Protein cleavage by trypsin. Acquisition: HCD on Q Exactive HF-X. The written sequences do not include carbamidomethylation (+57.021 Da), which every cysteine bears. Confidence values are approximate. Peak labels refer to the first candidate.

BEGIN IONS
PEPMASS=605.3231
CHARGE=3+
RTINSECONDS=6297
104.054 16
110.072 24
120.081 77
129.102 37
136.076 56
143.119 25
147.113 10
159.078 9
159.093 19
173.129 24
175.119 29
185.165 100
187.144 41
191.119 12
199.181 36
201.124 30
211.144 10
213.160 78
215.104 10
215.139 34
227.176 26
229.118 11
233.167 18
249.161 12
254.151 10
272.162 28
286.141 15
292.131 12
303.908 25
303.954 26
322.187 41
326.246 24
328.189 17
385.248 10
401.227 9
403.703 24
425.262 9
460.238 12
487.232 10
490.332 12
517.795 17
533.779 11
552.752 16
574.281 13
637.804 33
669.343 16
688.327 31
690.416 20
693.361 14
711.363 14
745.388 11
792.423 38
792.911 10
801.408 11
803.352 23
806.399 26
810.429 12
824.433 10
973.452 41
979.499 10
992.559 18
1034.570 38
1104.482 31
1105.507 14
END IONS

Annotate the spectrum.
175.119 → y1 +R
322.187 → y2 +F
574.281 → y4 +HD
803.352 → y6 +ND
973.452 → y8 +GI
487.232 → y8^2
1104.482 → y9 +M
552.752 → y9^2
637.804 → y11^2 +GL
688.327 → y12^2 +T
801.408 → y14^2 +LL
213.160 → b2 +IV
326.246 → b3 +L
792.911 → y14-NH3^2
185.165 → a2
159.078 → int TG
187.144 → int LT-CO
199.181 → int LL-CO
215.139 → int LT
227.176 → int LL
254.151 → int LTG-H2O
272.162 → int LTG
385.248 → int LLTG
104.054 → M immonium
110.072 → H immonium
120.081 → F immonium

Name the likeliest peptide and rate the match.
IVLLTGLMGINDHDFR 90%

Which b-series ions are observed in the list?
b2 and b3.

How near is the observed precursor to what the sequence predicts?
The calculated m/z comes out at 605.3258, for an error of -4.5 ppm.

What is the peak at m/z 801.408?
For m/z 801.408, the assignment is y14^2: the last 14 residues (LLTGLMGINDHDFR), charge 2+.